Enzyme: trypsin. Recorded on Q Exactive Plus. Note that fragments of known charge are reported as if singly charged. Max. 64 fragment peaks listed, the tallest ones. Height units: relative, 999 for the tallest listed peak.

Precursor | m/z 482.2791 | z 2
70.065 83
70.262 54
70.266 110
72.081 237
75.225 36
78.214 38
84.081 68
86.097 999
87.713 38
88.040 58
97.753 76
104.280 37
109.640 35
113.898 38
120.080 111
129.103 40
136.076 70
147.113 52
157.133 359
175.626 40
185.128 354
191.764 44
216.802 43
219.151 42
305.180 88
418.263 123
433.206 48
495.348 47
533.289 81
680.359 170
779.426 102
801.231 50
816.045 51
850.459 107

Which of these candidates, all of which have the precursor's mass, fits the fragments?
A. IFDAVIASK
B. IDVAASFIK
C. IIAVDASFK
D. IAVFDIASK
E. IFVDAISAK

IAVFDIASK, choice D.

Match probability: 0.99
Ion assignments: imm(L/I) 86.097 | a2 157.133 | b2 185.128 | imm(V) 72.081 | y6 680.359 | y4 418.263 | imm(F) 120.080 | y8 850.459 | y7 779.426 | y3 305.180 | y5 533.289 | imm(K-NH3) 84.081 | imm(D) 88.040 | y1 147.113 | internal AVFD 433.206 | y1-H2O 129.103